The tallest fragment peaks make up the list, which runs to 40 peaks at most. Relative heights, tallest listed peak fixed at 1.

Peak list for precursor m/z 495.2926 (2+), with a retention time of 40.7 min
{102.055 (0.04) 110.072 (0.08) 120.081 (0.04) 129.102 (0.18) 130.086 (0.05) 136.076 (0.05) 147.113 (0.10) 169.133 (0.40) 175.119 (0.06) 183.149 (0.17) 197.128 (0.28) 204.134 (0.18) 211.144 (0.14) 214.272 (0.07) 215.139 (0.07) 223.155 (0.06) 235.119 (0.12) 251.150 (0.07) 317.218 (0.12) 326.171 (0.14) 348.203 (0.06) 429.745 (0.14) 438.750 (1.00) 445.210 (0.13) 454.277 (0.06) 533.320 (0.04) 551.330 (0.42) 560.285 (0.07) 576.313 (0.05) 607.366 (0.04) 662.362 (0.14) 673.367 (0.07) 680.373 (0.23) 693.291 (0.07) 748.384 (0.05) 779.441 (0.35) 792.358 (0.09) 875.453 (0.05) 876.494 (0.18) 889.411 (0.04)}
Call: LPVEPHIGK
Certainty: low
Competing matches: LPVEPHLGK (low)
Mass alone cannot separate the I and L versions.
Neutral mass: 988.571 Da
Peaks accounted for (first sequence): y1 = 147.113 | y2 = 204.134 | y3 = 317.218 | y4 = 454.277 | y5 = 551.330 | y6 = 680.373 | y7 = 779.441 | y8 = 876.494 | y8++ = 438.750 | b2 = 211.144 | b6 = 673.367 | y1-H2O = 129.102 | y1-NH3 = 130.086 | y6-H2O = 662.362 | y8-H2O++ = 429.745 | a2 = 183.149 | int. PV-CO = 169.133 | int. PV = 197.128 | int. HI-CO = 223.155 | int. PH = 235.119 | int. HI = 251.150 | int. PVE = 326.171 | int. PHI = 348.203 | int. PVEPH = 560.285 | imm. E = 102.055 | imm. H = 110.072

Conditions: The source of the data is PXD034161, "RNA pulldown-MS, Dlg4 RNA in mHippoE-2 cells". Organism of origin: Mus musculus. Sample details: strain: mHippoE-2; material: hippocampal cell line lysate; extract: RNA pulldown, streptavidin-agarose, biotin elution. The protease used was trypsin. Spectra from Q Exactive HF.